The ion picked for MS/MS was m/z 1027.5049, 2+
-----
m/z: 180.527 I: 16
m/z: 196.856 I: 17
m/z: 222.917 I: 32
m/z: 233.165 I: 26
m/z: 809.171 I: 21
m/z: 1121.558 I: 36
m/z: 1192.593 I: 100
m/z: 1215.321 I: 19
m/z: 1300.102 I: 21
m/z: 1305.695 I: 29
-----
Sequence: LFNC(cam)DVIATAGNKEKMDK
Match probability: 60%
Alternative assignments: another sequence or form [40%]
Ion assignments:
-----
m/z: 180.527 I: 16 assignment: ?
m/z: 196.856 I: 17 assignment: ?
m/z: 222.917 I: 32 assignment: ?
m/z: 233.165 I: 26 assignment: a2
m/z: 809.171 I: 21 assignment: ?
m/z: 1121.558 I: 36 assignment: y10
m/z: 1192.593 I: 100 assignment: y11
m/z: 1215.321 I: 19 assignment: ?
m/z: 1300.102 I: 21 assignment: ?
m/z: 1305.695 I: 29 assignment: y12
-----

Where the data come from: This one is from Nitrososphaera viennensis EN76. Sample conditions: strain: EN76; material: cells; treatment: copper limitation (TETA chelator); time: 13 days; extract: TRIzol protein extract. The digest was prepared with trypsin. Acquired on Q Exactive Plus. The peak lists were processed by MaxQuant, which moves fragments of known charge to their 1+ m/z.